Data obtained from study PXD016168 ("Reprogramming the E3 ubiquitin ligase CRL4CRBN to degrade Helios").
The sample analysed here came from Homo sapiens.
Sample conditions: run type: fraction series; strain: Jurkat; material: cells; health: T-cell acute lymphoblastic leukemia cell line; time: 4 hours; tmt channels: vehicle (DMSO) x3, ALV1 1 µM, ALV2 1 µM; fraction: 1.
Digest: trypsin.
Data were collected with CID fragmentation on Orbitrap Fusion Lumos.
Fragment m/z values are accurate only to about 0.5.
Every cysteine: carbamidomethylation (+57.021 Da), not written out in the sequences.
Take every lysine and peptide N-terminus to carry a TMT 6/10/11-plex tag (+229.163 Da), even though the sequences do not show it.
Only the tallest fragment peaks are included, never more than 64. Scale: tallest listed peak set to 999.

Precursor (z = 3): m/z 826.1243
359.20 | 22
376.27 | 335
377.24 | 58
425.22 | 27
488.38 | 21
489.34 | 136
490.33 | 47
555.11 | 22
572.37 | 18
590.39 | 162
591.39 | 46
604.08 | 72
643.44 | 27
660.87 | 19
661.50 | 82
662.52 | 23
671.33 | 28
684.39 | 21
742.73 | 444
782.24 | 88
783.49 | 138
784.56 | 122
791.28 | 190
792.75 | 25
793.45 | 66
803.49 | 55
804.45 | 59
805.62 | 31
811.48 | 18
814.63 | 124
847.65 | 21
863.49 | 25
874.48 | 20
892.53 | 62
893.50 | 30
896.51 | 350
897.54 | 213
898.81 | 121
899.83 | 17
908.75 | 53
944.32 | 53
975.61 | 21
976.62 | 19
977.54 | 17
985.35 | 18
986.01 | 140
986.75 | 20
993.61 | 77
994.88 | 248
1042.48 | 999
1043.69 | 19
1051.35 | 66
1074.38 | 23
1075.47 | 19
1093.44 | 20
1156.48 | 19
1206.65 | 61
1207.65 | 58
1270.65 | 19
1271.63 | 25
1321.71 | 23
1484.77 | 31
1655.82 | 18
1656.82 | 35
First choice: EPVEVLPNVNYTACATLK [almost certain]
Modifications: only the fixed ones
Calculated monoisotopic mass: 2475.3449 Da
Precursor error: +2.5 ppm
Matched intensity: 76%
Bonds covered: 11 of 17
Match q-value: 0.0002
Protein: BTB/POZ domain-containing protein 2 (BTBD2, Q9BX70)
Protein positions: 455-472
Species: Homo sapiens
Measured neutral mass: 2475.351 Da
Fragment assignments:
b17-H2O^2: 1042.48
y11^2 or b11^2: 742.73
b6: 896.51
y1: 376.27
b16^2: 994.88
b6+i: 897.54
y12^2: 791.28
y3: 590.39
b5: 783.49
y2: 489.34
y12-H2O^2 or y12-NH3^2: 782.24
y4: 661.50
b9^2: 604.08
y6: 892.53
b9: 1206.65
y5-NH3: 804.45
b9+i: 1207.65
y1+i: 377.24
y5-H2O: 803.49
b14^2: 908.75
y2+i: 490.33
y3+i: 591.39
y5-NH3+i: 805.62
y6+i: 893.50
y4-H2O: 643.44
y4+i: 662.52
b1: 359.20
b4: 684.39
y13^2: 847.65
y9: 1270.65
b13: 1655.82